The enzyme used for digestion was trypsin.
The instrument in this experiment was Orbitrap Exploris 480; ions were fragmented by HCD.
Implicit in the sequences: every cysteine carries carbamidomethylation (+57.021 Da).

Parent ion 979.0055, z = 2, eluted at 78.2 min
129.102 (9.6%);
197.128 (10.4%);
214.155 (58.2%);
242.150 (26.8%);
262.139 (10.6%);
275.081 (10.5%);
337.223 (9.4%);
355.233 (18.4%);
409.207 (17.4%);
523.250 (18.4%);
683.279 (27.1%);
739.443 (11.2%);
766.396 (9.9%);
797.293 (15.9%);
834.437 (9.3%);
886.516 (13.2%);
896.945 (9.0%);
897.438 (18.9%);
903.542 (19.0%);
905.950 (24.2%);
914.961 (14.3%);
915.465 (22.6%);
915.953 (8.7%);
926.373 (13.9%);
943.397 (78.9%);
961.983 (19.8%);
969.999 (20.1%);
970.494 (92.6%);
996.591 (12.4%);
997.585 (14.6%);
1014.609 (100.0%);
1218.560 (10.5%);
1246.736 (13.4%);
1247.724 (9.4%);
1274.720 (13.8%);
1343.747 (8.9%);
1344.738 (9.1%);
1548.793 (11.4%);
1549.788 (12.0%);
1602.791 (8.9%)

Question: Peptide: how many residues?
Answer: Peptide length = 15 residues.

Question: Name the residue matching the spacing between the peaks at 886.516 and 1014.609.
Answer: It works out to 128.093, which fits lysine (K) (residue mass 128.095).

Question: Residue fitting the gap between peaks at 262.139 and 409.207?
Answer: The spacing comes out at 147.068. That corresponds to phenylalanine (F), residue mass 147.068.

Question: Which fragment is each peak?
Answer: 262.139 [y2 +DK] | 409.207 [y3 +F] | 523.250 [y4 +N] | 683.279 [y5 +C] | 943.397 [y7 +PY] | 1218.560 [y9 +FK] | 242.150 [b2 +QI] | 355.233 [b3 +L] | 739.443 [b6 +VER] | 886.516 [b7 +F] | 1014.609 [b8 +K] | 1274.720 [b10 +PY] | 1548.793 [b12 +CN] | 905.950 [b14++ +FD] | 129.102 [y1-H2O] | 926.373 [y7-NH3] | 337.223 [b3-H2O] | 996.591 [b8-H2O] | 997.585 [b8-NH3] | 766.396 [b12-NH3++] | 896.945 [b14-H2O++] | 897.438 [b14-NH3++] | 214.155 [a2] | 1246.736 [a10] | 969.999 [p-H2O++] | 970.494 [p-NH3++] | 275.081 [int. CN] | 797.293 [int. PYCNFD] | 1549.788 [b12 iso1]

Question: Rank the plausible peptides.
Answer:
1. QILVERFKPYCNFDK: 99%

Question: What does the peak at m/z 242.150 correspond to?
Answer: m/z 242.150 is labelled b2, which refers to the first 2 residues (QI), charge 1+.

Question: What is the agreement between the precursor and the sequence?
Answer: Expected m/z 979.0037; deviation +1.9 ppm.